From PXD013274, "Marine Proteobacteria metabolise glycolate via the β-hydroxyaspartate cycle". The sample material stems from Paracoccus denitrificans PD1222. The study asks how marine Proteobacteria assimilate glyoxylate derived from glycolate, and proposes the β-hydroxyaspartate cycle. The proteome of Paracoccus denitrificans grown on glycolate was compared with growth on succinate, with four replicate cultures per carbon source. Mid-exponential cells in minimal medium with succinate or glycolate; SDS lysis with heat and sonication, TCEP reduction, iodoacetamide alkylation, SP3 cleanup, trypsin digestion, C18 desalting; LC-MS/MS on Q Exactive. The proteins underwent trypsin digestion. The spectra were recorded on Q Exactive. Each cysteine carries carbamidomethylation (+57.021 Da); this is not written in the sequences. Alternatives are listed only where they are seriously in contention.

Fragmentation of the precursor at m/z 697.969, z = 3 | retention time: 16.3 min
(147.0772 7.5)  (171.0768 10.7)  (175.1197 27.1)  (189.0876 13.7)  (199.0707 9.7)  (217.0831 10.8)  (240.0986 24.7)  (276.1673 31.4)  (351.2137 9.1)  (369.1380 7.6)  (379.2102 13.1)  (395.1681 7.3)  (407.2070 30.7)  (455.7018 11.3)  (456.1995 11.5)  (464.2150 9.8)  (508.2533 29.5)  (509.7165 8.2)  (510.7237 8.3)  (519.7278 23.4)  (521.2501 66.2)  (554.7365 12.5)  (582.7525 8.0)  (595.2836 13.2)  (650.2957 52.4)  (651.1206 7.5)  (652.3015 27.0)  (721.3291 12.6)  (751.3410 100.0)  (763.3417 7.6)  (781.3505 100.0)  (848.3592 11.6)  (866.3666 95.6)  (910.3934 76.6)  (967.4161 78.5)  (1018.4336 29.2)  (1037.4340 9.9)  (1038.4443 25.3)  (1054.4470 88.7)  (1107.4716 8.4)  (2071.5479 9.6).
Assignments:
175.1197 → y1 +R
276.1673 → y2 +T
407.2070 → y3 +M
521.2501 → y4 +N
650.2957 → y5 +E
751.3410 → y6 +T
866.3666 → y7 +D
967.4161 → y8 +T
1054.4470 → y9 +S
379.2102 → b4
508.2533 → b5 +E
595.2836 → b6 +S
652.3015 → b7 +G
781.3505 → b8 +E
910.3934 → b9 +E
455.7018 → b9(2+)
1038.4443 → b10 +Q
519.7278 → b10(2+)
848.3592 → y7-H2O
1037.4340 → y9-NH3
582.7525 → y10-H2O(2+)
763.3417 → b8-H2O
510.7237 → b10-H2O(2+)
1107.4716 → b11-H2O
554.7365 → b11-NH3(2+)
351.2137 → a4
171.0768 → int(ST-H2O)
189.0876 → int(ST)
199.0707 → int(ES-H2O)
217.0831 → int(ES)
395.1681 → int(GAHE)
456.1995 → b9(2+) isotope
Potential peptides: {"LGAHESGEEQSTDTENMTR": "confident, 99%"}
Modifications: none | Molecular formula: C81H130N26O37S | Matched intensity: 90% | Cleavages seen: 15 of 18 | Protein match: Transcriptional regulator, TetR family (Pden_4645, A1BB12) | Location: 184-202 | Observed mass: 2090.885 Da | Residues the ladder does not order: L1-H4